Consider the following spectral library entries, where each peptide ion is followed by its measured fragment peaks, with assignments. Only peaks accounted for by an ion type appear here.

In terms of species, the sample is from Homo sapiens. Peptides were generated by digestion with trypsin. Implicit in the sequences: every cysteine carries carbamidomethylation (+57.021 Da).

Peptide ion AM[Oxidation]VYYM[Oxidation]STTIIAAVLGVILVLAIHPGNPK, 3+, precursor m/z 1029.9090
m/z 318.14 I 282 b3,
m/z 453.21 I 182 a4,
m/z 481.21 I 565 b4,
m/z 512.28 I 999 y5,
m/z 561.20 I 141 internal YYM[Oxidation]S,
m/z 571.34 I 153 y11-NH3++,
m/z 644.27 I 171 b5,
m/z 762.42 I 127 y7,
m/z 791.31 I 746 b6,
m/z 833.46 I 157 y8,
m/z 856.04 I 227 y17++,
m/z 878.34 I 133 b7,
m/z 946.54 I 513 y9,
m/z 961.37 I 115 b8-H2O,
m/z 1045.61 I 148 y10,
m/z 1149.20 I 126 y23++,
m/z 1304.24 I 449 y25++,
m/z 1306.60 I 186 b11,
m/z 1816.92 I 587 b17,
m/z 2109.32 I 589 y21,
m/z 2210.36 I 776 y22,
m/z 2444.45 I 819 y24,
m/z 2770.55 I 589 y26
Assignment confidence: confident, 99%